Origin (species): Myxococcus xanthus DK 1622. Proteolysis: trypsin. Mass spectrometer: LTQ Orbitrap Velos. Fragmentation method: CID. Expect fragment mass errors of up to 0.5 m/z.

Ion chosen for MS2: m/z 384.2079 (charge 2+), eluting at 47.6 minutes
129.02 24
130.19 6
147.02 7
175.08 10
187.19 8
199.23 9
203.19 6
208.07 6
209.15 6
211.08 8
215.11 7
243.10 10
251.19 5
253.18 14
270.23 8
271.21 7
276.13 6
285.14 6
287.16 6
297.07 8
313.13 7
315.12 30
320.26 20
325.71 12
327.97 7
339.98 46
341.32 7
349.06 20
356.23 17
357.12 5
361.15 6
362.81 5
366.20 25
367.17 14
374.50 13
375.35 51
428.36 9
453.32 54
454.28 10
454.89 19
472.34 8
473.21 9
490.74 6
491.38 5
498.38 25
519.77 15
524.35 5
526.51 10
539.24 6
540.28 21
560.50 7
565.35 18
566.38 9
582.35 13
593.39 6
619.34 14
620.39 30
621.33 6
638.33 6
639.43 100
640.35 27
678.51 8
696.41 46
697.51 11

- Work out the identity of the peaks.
  y6	639.43
y4	453.32
p-H2O++	375.35
y7	696.41
b4	315.12
y6 isotope	640.35
b2	129.02
y6++	320.26
b6	565.35
y5	582.35
y7 isotope	697.51
y4 isotope	454.28
b5	428.36
b6 isotope	566.38
b4-H2O	297.07
y2	203.19
a4	287.16

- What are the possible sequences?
  AGGELHIA [very high]

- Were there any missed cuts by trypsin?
  None were missed.

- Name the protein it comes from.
  Electron transfer flavoprotein subunit alpha (etfA, Q1CZW7), residues 34 to 41.

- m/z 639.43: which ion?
  Ion: y6. m/z: 639.43. Corresponds to the last 6 residues (GELHIA), charge 1+.

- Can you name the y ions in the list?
  y2, y4, y5, y6 and y7.